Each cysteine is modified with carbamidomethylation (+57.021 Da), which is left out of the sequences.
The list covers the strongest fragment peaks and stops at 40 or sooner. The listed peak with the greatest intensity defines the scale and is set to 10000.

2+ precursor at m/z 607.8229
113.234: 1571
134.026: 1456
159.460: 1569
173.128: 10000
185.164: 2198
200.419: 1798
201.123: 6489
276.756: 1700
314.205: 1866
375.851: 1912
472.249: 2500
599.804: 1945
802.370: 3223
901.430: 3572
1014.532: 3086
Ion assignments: {"y5": 472.249, "y8 +DSQ": 802.370, "y9 +V": 901.430, "y10 +I": 1014.532, "b2 +TV": 201.123, "b3 +I": 314.205, "a2": 173.128}
Interpretation: TVIVDSQGPGNK
Certainty: 90%
PTMs: none; Calculated mass: 1213.6303 Da; Precursor error: +0.8 ppm; Matched intensity: 68%; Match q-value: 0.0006; Protein: Phospholipase D (LOC112291313, A0A2K1JHA5); Species: Physcomitrium patens; Observed mass: 1213.631 Da; Order not shown by the fragments: T1-V2, D5-Q7, G8-K12

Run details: The biological source of the sample is Physcomitrium patens. Proteolytic enzyme: trypsin. Instrument used: Q Exactive. Fragmentation used: HCD.